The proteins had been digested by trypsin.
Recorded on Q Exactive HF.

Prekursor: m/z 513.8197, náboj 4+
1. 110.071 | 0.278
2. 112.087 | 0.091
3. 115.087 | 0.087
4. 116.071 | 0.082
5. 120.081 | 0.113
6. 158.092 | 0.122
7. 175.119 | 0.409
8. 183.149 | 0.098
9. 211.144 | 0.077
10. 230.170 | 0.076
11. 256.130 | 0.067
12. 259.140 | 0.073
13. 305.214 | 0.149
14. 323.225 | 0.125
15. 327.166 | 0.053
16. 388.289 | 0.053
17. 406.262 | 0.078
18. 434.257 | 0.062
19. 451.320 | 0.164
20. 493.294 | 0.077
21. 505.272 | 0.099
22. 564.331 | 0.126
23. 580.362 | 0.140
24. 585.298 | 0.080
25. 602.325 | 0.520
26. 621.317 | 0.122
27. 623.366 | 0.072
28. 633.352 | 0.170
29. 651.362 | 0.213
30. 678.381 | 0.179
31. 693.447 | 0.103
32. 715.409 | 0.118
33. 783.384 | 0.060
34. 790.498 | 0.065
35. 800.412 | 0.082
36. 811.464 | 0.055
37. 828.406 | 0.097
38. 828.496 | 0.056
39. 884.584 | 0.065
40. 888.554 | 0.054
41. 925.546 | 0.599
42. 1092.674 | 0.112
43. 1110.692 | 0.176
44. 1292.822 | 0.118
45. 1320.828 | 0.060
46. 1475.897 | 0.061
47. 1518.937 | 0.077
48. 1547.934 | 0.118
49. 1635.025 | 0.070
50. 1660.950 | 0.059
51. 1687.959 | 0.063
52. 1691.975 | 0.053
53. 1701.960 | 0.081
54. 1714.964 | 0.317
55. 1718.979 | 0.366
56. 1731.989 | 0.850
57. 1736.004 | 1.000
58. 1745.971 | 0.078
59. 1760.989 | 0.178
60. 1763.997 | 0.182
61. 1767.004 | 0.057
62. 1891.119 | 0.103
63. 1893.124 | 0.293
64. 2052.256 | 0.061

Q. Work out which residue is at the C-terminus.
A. Arginine, symbol R.

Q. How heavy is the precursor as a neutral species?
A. 2051.250 Da; that is (m/z − 1.00728) times 4.

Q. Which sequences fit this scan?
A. [TMTpro]-K[TMTpro]FSRPLLPSAATR
Chance of being right: 99%

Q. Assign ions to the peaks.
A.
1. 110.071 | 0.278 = none
2. 112.087 | 0.091 = imm R-NH3
3. 115.087 | 0.087 = none
4. 116.071 | 0.082 = none
5. 120.081 | 0.113 = imm F
6. 158.092 | 0.122 = y1-NH3+
7. 175.119 | 0.409 = y1+
8. 183.149 | 0.098 = none
9. 211.144 | 0.077 = none
10. 230.170 | 0.076 = none
11. 256.130 | 0.067 = int(PSA)
12. 259.140 | 0.073 = y2-NH3+
13. 305.214 | 0.149 = intact tag
14. 323.225 | 0.125 = none
15. 327.166 | 0.053 = int(PSAA)
16. 388.289 | 0.053 = none
17. 406.262 | 0.078 = none
18. 434.257 | 0.062 = none
19. 451.320 | 0.164 = none
20. 493.294 | 0.077 = none
21. 505.272 | 0.099 = y5+
22. 564.331 | 0.126 = none
23. 580.362 | 0.140 = none
24. 585.298 | 0.080 = y6-NH3+
25. 602.325 | 0.520 = y6+
26. 621.317 | 0.122 = none
27. 623.366 | 0.072 = none
28. 633.352 | 0.170 = none
29. 651.362 | 0.213 = none
30. 678.381 | 0.179 = none
31. 693.447 | 0.103 = none
32. 715.409 | 0.118 = y7+
33. 783.384 | 0.060 = none
34. 790.498 | 0.065 = none
35. 800.412 | 0.082 = none
36. 811.464 | 0.055 = y8-NH3+
37. 828.406 | 0.097 = none
38. 828.496 | 0.056 = y8+
39. 884.584 | 0.065 = b2+
40. 888.554 | 0.054 = none
41. 925.546 | 0.599 = y9+
42. 1092.674 | 0.112 = none
43. 1110.692 | 0.176 = b4-NH3+
44. 1292.822 | 0.118 = none
45. 1320.828 | 0.060 = b6-NH3+
46. 1475.897 | 0.061 = none
47. 1518.937 | 0.077 = none
48. 1547.934 | 0.118 = none
49. 1635.025 | 0.070 = b9+
50. 1660.950 | 0.059 = none
51. 1687.959 | 0.063 = none
52. 1691.975 | 0.053 = none
53. 1701.960 | 0.081 = none
54. 1714.964 | 0.317 = none
55. 1718.979 | 0.366 = none
56. 1731.989 | 0.850 = none
57. 1736.004 | 1.000 = none
58. 1745.971 | 0.078 = none
59. 1760.989 | 0.178 = none
60. 1763.997 | 0.182 = none
61. 1767.004 | 0.057 = none
62. 1891.119 | 0.103 = none
63. 1893.124 | 0.293 = none
64. 2052.256 | 0.061 = precursor+